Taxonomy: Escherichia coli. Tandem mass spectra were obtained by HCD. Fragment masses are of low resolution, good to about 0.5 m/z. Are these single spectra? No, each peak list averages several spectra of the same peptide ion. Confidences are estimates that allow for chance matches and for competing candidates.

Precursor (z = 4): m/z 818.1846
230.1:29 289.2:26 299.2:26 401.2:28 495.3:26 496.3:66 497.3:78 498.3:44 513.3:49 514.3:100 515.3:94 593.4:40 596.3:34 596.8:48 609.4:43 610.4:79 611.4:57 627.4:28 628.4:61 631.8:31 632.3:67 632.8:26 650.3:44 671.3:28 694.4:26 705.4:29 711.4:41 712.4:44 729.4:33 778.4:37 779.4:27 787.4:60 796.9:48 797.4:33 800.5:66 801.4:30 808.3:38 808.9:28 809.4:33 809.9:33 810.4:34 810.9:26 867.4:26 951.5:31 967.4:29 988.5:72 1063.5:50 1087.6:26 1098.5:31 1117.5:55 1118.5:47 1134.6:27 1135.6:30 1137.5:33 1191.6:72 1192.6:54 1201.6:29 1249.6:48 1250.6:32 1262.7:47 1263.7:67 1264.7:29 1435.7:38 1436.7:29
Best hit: TFIGIKEEEINNRQDIVINVTIHYPADK
Assignment confidence: fairly confident
Modified residues: none
Molecular formula: C146H233N39O46
Calculated monoisotopic mass: 3268.7092 Da
Intensity explained: 8%
Cleavages seen: 4 of 27
Protein: Dihydroneopterin triphosphate 2'-epimerase (folX, P0AC19)
Fragment assignments: 593.4: y5 | 596.8: b15(3+) | 705.4: b18(3+) +IVI | 809.9: b21(3+) +NVT | 401.2: b4-H2O | 951.5: b16(2+) or y24(3+)